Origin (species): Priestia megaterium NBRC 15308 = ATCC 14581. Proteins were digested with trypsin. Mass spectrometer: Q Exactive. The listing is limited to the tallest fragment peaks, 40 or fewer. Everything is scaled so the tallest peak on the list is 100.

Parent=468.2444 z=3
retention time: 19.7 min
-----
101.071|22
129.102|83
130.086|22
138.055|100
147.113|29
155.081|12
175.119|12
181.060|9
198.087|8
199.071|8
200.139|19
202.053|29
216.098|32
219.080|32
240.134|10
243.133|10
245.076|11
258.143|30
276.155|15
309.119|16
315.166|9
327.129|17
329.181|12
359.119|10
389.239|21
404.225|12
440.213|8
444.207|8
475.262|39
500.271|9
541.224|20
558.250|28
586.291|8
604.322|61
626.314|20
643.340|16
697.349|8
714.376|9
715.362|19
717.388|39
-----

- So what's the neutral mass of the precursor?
  Result 1401.711 Da; calc: (m/z − 1.00728) × 3.

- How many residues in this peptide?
  It has 12 residues.

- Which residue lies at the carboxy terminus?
  That is lysine (K).

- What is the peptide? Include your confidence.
  - AKDENIQSQLEK - secure

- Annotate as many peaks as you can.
  101.07 -> Imm-Q, 129.10 -> y1-H2O, 130.09 -> y1-NH3, 147.11 -> y1, 200.14 -> b2, 258.14 -> y2-H2O, 276.16 -> y2, 315.17 -> b3, 329.18 -> internal IQS, 359.12 -> internal DEN, 389.24 -> y3, 444.21 -> b4, 500.27 -> y4-NH3, 541.22 -> b5-NH3, 558.25 -> b5, 714.38 -> y6-H2O, 715.36 -> y6-NH3

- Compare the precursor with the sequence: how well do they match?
  Theory gives m/z 468.2439; the error is then +1.0 ppm.

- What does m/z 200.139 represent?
  The peak at m/z 200.139 is the ion b2, which here means the first 2 residues (AK), charge 1+.